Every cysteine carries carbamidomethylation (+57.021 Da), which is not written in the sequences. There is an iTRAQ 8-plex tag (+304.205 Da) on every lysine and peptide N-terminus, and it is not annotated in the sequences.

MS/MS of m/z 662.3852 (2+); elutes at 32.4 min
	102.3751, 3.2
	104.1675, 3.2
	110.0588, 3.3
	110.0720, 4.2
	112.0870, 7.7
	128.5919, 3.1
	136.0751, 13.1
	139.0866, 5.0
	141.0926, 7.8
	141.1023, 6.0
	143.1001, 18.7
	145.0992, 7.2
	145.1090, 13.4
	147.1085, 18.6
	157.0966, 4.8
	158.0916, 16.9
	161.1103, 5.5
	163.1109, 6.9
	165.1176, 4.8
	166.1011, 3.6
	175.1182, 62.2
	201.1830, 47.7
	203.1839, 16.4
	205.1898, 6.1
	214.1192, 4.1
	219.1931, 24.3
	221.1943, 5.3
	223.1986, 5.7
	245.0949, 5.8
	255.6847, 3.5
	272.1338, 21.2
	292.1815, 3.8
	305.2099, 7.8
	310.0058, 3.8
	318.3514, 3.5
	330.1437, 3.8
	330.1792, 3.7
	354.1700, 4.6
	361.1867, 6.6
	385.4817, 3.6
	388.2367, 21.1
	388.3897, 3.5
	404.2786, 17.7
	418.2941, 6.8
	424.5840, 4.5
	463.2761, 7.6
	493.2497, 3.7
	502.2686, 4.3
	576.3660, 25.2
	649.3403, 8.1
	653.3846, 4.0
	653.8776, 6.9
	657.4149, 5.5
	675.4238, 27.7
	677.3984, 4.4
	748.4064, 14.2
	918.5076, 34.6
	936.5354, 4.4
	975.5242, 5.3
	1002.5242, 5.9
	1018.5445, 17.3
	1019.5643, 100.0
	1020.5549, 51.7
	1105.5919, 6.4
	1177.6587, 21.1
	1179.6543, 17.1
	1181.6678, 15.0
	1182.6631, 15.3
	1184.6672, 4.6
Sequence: TGIVFNVNR
ID confidence: almost certain
Formula: C52[13C]7H98N17[15N]O16
Mass error: -4.1 ppm
Precursor neutral mass: 1322.756 Da
Stretches of unproven order: V7-N8
Annotation: 112.0870 imm. R-NH3, 158.0916 y1-NH3, 175.1182 y1, 272.1338 y2-NH3, 305.2099 cleaved tag, 361.1867 int VFN, 388.2367 y3, 463.2761 b2, 502.2686 y4, 576.3660 b3, 649.3403 y5, 653.3846 p-H2O 2+, 653.8776 p-NH3 2+, 657.4149 b4-H2O, 675.4238 b4, 748.4064 y6, 918.5076 y8, 936.5354 b6

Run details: The sample is from Prorocentrum donghaiense. Experimental condition: material: cells; medium: K medium in filtered seawater (30 psu); itraq mix: 19, 22, 25 and 28 °C, two biological replicates each. The proteins were cleaved with trypsin. Instrument: Q Exactive; fragmentation: HCD.